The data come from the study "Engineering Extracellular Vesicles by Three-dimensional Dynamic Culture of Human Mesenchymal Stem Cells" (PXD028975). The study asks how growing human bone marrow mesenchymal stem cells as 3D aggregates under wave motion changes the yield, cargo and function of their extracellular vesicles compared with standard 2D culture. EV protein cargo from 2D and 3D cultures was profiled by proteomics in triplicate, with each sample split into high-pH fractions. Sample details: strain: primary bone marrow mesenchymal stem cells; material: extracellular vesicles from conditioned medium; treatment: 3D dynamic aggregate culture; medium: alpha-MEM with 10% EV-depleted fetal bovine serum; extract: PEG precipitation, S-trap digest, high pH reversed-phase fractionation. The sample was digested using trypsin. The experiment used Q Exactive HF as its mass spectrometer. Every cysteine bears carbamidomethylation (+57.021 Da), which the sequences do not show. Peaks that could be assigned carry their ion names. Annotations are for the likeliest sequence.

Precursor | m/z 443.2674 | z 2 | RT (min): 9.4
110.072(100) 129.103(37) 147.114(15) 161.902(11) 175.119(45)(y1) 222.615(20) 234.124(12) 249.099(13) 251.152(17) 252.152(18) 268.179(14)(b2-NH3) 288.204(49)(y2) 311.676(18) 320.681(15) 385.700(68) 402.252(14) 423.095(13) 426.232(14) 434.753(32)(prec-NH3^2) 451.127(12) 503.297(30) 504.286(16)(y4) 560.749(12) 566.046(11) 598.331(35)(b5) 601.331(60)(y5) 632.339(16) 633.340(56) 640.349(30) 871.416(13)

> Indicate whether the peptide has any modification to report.
No reportable modification.

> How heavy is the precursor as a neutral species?
The m/z less the proton mass (1.00728), all multiplied by 2, is 884.520 Da.

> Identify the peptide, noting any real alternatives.
KRPSELR
Chance of being right: 95%